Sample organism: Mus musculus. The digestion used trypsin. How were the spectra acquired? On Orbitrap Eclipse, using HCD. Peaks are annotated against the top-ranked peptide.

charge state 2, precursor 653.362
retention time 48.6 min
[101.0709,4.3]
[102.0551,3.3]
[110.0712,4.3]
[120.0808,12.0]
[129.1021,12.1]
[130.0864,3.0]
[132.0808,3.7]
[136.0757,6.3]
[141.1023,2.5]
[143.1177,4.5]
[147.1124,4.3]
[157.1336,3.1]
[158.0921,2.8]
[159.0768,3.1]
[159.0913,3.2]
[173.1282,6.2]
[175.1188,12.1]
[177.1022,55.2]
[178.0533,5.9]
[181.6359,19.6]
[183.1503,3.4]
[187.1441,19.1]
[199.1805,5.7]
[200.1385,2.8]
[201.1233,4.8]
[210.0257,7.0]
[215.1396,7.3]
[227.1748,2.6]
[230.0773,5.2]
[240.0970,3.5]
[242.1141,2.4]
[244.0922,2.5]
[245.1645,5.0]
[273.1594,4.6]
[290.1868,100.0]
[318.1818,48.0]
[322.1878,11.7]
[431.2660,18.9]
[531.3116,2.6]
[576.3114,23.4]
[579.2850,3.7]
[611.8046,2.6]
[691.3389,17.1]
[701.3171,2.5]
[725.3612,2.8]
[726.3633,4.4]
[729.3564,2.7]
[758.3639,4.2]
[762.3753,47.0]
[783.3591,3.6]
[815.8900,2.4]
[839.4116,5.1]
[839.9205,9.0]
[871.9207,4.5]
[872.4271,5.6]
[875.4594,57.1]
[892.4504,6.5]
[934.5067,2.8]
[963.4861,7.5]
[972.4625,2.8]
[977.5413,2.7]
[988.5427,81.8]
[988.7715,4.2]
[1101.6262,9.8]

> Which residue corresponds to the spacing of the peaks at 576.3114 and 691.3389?
Between the peaks lies a gap of 115.0275, matching aspartate (D), for which the residue mass is 115.0269.

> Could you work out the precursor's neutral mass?
Subtract 1.00728 from the m/z and multiply the result by 2: 1304.709 Da.

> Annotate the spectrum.
175.12	y(1) +R
576.31	y(5)
691.34	y(6) +D
762.38	y(7) +A
875.46	y(8) +L
988.54	y(9) +L
1101.63	y(10) +L
318.18	b(2) +[Carbamidomethyl]-FL
431.27	b(3) +L
158.09	y(1)-NH3
177.10	a(1)
290.19	a(2)
173.13	internal TV-CO
199.18	internal LL-CO
201.12	internal TV
227.17	internal LL
120.08	imm(F)

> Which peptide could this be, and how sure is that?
{"[Carbamidomethyl]-FLLLADSNTVR": "85%"}

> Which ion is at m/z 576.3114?
Peak m/z 576.3114 -> y(5): the last 5 residues (SNTVR), charge 1+.

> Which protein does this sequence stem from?
AMSH-like protease (Stambpl1, Q76N33), residues 279 to 289.

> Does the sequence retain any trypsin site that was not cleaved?
Count: 0.